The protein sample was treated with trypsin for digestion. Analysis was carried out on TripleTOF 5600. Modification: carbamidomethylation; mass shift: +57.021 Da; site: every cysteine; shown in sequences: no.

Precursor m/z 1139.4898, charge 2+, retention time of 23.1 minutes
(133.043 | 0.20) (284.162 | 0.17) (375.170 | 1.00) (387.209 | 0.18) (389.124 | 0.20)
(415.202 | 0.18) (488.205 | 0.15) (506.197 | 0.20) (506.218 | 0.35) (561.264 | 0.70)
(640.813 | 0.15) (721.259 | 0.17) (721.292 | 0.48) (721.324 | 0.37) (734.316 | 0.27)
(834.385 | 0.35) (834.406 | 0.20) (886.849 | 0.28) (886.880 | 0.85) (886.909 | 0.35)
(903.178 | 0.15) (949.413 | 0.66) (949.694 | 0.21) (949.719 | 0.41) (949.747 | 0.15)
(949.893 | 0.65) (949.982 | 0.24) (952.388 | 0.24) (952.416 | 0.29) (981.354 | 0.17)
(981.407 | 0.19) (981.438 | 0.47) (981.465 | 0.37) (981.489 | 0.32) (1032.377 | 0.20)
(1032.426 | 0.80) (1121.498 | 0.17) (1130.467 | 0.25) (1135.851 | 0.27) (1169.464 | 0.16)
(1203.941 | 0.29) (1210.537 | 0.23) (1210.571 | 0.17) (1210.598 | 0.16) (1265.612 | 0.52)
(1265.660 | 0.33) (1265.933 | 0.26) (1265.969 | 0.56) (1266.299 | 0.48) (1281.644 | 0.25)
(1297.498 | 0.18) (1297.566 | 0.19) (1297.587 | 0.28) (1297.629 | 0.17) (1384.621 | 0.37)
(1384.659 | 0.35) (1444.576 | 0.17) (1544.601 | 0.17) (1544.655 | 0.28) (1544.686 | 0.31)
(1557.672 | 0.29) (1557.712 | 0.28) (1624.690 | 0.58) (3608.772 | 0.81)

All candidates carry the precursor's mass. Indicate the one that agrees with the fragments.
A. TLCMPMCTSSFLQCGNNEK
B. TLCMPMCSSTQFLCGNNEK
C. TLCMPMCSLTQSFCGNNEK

Answer: B
The number of matched b and y ions is 12 for A, 19 for B and 13 for C.

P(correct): 0.99
Peaks accounted for: 375.170 = b3, 886.880 = y15²⁺, 1032.426 = y17²⁺, 561.264 = y5, 721.292 = y6, 981.438 = y8, 1384.621 = y12, 506.218 = b4, 834.385 = y7, 1557.672 = b13, 1297.587 = y11, 1544.655 = y13, 734.316 = b6, 1130.467 = prec-H2O²⁺, 952.388 = y16²⁺, 1210.537 = y10, 133.043 = imm C(cam), 1297.498 = b11, 981.354 = b8, 1444.576 = b12, 1169.464 = b10, 488.205 = b4-H2O